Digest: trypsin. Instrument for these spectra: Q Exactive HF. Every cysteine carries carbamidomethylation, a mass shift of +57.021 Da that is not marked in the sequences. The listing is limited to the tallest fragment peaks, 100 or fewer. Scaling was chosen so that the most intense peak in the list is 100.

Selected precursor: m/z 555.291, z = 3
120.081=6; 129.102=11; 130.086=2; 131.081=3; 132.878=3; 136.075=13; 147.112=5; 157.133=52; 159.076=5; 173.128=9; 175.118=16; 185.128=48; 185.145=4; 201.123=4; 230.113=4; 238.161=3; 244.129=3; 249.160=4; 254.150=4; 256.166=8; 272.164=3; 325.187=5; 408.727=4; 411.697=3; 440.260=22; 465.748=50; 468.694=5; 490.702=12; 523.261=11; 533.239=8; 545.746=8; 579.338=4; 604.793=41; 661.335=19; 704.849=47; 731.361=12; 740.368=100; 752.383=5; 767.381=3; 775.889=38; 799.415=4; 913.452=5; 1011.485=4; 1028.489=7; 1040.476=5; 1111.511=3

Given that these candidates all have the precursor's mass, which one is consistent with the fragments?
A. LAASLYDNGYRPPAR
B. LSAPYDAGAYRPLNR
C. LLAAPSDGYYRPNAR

LAASLYDNGYRPPAR, option A. Count the b and y ions that match: 12 for A, 4 for B and 3 for C.

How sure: almost certain
Matched peaks: int AS-CO at 131.081, immonium Y at 136.075, a2 at 157.133, int AS at 159.076, int SL-CO at 173.128, y1 at 175.118, b2 at 185.128, int SL at 201.123, int AAS at 230.113, b3 at 256.166, b4-H2O at 325.187, y7++ at 408.727, y4 at 440.260, y8++ at 465.748, y9++ at 523.261, y5-NH3 at 579.338, y10++ at 604.793, b12++ at 661.335, y12++ at 704.849, y13-H2O++ at 731.361, y13++ at 740.368, y14-NH3++ at 767.381, y14++ at 775.889, y7-NH3 at 799.415, y9-NH3 at 1028.489